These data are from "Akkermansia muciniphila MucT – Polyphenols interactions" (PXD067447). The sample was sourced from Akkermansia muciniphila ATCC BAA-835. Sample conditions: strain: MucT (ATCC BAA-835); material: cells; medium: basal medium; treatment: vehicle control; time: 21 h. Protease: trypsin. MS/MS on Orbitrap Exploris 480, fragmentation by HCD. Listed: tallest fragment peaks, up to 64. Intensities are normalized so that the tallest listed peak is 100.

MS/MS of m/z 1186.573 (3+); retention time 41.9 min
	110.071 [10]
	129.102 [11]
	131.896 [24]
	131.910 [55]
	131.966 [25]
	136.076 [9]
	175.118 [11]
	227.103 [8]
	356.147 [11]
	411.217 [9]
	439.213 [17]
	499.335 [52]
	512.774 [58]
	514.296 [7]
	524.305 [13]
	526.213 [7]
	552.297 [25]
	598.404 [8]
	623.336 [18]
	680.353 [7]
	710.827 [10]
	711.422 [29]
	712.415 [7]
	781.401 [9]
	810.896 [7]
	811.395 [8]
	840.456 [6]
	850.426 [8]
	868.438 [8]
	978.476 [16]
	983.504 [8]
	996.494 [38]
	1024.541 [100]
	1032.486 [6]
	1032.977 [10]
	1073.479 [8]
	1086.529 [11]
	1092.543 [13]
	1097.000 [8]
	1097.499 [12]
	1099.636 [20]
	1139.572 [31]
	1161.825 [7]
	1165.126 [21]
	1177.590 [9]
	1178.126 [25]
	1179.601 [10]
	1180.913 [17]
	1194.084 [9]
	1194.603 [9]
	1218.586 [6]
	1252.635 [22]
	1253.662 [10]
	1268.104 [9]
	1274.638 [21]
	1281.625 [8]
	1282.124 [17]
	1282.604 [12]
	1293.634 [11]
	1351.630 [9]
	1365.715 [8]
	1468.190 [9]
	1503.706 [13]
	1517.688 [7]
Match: LGMHLAGTSQPEESISYFDEILDPSEPDPVRK
Est. probability: 99%
Molecular formula: C156H241N39O54S
Share of listed intensity explained: 64%
Bond coverage: 16 of 31
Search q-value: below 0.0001
From protein: Tetratricopeptide TPR_2 repeat protein (Amuc_0544, B2UP12)
Measured neutral mass: 3556.697 Da
Residues whose order the peaks leave open: L1-H4, P11-E13, S14-D19, P24-S25, P27-D28, P29-K32
Interpreted peaks: {"499.34": "y4", "711.42": "y6", "840.46": "y7", "1024.54": "y9", "512.77": "y9^2", "1139.57": "y10", "1252.64": "y11", "1365.72": "y12", "1281.63": "y22^2", "1468.19": "y26^2", "1503.71": "y27^2", "439.21": "b4", "552.30": "b5", "623.34": "b6", "680.35": "b7", "781.40": "b8", "868.44": "b9", "996.49": "b10", "1351.63": "b13", "1032.49": "b19^2", "1097.00": "b20^2", "129.10": "y1-H2O", "850.43": "b9-H2O", "978.48": "b10-H2O", "710.83": "b14-H2O^2", "810.90": "b16-H2O^2", "811.40": "b16-NH3^2", "411.22": "a4", "524.31": "a5", "1180.91": "prec-NH3^3", "227.10": "int PE", "356.15": "int PEE", "526.21": "int PSEPD", "110.07": "H immonium", "136.08": "Y immonium", "1097.50": "b20^2+i", "1282.12": "y22^2+i"}